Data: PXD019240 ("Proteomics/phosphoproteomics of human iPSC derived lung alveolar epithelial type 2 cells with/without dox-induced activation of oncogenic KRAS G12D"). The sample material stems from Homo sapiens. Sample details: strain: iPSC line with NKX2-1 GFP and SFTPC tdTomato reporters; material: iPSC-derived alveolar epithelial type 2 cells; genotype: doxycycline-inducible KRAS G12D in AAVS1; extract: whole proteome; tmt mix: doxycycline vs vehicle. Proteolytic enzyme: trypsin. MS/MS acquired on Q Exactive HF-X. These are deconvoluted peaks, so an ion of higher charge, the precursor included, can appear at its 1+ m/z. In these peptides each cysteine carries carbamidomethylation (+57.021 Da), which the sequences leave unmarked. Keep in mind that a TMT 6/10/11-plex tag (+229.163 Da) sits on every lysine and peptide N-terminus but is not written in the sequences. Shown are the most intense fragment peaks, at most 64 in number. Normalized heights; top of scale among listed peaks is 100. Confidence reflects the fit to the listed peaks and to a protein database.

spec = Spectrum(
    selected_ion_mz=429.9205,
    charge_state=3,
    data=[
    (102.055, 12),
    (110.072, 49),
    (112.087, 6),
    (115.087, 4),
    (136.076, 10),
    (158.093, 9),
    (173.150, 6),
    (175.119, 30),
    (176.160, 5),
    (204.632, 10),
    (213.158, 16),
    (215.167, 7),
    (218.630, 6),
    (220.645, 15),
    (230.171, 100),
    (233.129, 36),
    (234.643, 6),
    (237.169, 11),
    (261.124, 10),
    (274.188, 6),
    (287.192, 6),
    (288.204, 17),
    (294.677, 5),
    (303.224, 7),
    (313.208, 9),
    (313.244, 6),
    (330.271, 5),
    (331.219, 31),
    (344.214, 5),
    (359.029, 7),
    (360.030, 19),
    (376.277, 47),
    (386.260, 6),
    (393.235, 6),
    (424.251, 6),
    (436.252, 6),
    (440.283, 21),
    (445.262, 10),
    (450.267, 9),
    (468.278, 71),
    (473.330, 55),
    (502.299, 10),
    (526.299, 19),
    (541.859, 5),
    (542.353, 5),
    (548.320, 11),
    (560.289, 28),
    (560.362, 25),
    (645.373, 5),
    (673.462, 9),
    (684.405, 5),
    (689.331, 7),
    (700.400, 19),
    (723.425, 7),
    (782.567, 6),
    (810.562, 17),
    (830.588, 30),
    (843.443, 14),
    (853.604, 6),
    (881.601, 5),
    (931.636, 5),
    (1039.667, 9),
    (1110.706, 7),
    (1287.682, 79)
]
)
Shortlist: {"THPYSPK": "very high"}
Monoisotopic mass: 1286.7389 Da
Precursor mass error: +0.6 ppm
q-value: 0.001
Observed mass: 1286.740 Da
Explained peaks:
mz,ion
110.072,imm. H
136.076,imm. Y
230.171,whole tag
234.643,b2++
237.169,y2++
303.224,a1
331.219,b1
376.277,y1
440.283,a2
450.267,b2-H2O
468.278,b2
473.330,y2
542.353,y3-H2O
560.362,y3
723.425,y4